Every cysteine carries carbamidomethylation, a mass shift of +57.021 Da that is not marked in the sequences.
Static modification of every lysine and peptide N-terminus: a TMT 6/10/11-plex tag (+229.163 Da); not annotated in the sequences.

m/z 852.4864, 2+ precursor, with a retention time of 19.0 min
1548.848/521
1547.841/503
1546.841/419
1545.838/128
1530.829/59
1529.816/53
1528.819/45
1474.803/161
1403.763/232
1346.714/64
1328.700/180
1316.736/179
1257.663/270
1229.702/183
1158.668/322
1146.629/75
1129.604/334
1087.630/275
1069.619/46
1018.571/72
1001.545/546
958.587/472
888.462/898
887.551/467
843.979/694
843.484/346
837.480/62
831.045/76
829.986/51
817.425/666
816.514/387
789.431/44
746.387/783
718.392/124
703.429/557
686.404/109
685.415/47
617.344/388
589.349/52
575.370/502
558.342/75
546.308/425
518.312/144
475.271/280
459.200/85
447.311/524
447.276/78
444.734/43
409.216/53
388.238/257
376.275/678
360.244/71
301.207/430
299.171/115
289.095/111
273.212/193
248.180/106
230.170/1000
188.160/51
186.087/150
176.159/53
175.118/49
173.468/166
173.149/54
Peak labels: {"y1": 376.275, "y2": 447.311, "y3": 575.370, "y4": 703.429, "y5": 816.514, "y6": 887.551, "y7": 958.587, "y8": 1087.630, "y9": 1158.668, "y10": 1229.702, "y11": 1316.736, "y12": 1403.763, "b1": 301.207, "b2": 388.238, "b3": 475.271, "b4": 546.308, "b5": 617.344, "b6": 746.387, "b7": 817.425, "b8": 888.462, "b9": 1001.545, "b10": 1129.604, "b11": 1257.663, "b12": 1328.700, "y3-NH3": 558.342, "y4-H2O": 685.415, "y4-NH3": 686.404, "y8-H2O": 1069.619, "a1": 273.212, "a2": 360.244, "a3": 447.276, "a4": 518.312, "a5": 589.349, "a6": 718.392, "a7": 789.431, "precursor-H2O 2+": 843.484, "precursor-NH3 2+": 843.979, "tag ion": 230.170}
Proposed peptides:
- ASSAAEAALQQAK, 0.99
Mods: only the fixed ones
Elemental formula: C67[13C]8H128N18[15N]2O24
Explained intensity: 80%
Bond coverage: 12 of 12
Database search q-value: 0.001
Protein match: Elongation factor G, mitochondrial (MEF1, G0SBX5)
Location: 558-570
Protein's organism: Chaetomium thermophilum
Cleavage: one end was not made by the enzyme

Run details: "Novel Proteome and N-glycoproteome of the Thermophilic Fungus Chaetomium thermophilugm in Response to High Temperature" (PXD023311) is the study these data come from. Species: Thermochaetoides thermophila. Conditions of this sample: strain: CGMCC 3.17990; material: mycelium; medium: CCM medium; time: 3 days growth; temperature: 30, 50 and 55 °C mixed in one TMT set; fraction: 3. Proteolysis: trypsin. Measured on Q Exactive Plus (HCD).